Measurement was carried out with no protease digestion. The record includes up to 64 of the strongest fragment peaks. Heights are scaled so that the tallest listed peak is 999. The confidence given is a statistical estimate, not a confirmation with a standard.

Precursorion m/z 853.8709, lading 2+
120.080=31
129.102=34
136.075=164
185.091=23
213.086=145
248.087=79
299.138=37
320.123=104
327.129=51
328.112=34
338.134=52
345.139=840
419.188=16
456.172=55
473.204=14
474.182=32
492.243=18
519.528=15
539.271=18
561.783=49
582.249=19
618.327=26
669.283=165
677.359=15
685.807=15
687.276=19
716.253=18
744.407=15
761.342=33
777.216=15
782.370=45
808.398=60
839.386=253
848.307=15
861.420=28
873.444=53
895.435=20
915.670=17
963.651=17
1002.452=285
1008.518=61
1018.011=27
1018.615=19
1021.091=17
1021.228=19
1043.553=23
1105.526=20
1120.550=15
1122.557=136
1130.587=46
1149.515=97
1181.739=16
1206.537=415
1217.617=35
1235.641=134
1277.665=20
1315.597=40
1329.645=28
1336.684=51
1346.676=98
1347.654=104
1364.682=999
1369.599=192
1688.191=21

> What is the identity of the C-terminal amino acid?
Glutamate (E)

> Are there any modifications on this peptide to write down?
Modifications to report: none.

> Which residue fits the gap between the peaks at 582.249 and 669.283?
The match is serine (S): gap 87.034, residue mass 87.032.

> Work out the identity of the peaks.
immonium F = 120.080, immonium Y = 136.075, b3-H2O = 320.123, b3 = 338.134, y3 = 419.188, y4 = 582.249, y5 = 669.283, b6-H2O = 687.276, y6 = 782.370, y7 = 839.386, y8 = 1002.452, y9 = 1149.515, y10 = 1206.537, y11 = 1369.599

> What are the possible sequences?
SSYYGFYGISYRDE (firm)

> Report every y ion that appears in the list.
y3, y4, y5, y6, y7, y8, y9, y10 and y11.